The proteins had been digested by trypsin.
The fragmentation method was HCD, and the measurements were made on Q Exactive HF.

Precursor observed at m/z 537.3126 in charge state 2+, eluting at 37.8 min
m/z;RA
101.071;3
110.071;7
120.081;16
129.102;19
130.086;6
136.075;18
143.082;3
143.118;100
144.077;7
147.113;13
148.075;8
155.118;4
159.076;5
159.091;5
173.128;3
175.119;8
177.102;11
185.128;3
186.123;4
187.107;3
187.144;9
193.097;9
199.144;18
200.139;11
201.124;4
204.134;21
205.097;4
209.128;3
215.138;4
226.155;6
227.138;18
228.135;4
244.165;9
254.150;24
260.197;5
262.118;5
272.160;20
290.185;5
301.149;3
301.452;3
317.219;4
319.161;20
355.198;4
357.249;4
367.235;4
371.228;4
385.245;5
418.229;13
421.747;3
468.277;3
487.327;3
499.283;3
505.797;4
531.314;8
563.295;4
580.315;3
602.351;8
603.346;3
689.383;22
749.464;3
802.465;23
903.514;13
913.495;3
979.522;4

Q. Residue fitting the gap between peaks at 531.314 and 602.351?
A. Gap 71.037: alanine (A), residue mass 71.037.

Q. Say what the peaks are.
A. 147.113 [y1], 204.134 [y2], 319.161 [y3], 418.229 [y4], 531.314 [y5], 602.351 [y6], 689.383 [y7], 802.465 [y8], 903.514 [y9], 272.160 [b2], 385.245 [b3], 129.102 [y1-H2O], 130.086 [y1-NH3], 186.123 [y2-H2O], 187.107 [y2-NH3], 301.149 [y3-H2O], 254.150 [b2-H2O], 367.235 [b3-H2O], 143.118 [a1], 244.165 [a2], 357.249 [a3], 159.076 [internal SA], 173.128 [internal LS-CO], 185.128 [internal AL], 187.144 [internal TL-CO], 201.124 [internal LS], 215.138 [internal TL], 371.228 [internal SALV]

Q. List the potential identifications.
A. (cam)-LTLSALVDGK (confidence 0.85)

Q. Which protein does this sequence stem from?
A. Non-selective voltage-gated ion channel VDAC2 (VDAC2, A0A9L0STX8), residues 248 to 257 (other genes whose proteins hold it: 1).

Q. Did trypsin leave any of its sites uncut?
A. No.

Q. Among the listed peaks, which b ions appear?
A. b2 and b3.

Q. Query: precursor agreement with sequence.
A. Computed m/z 537.3137, giving -2.0 ppm error.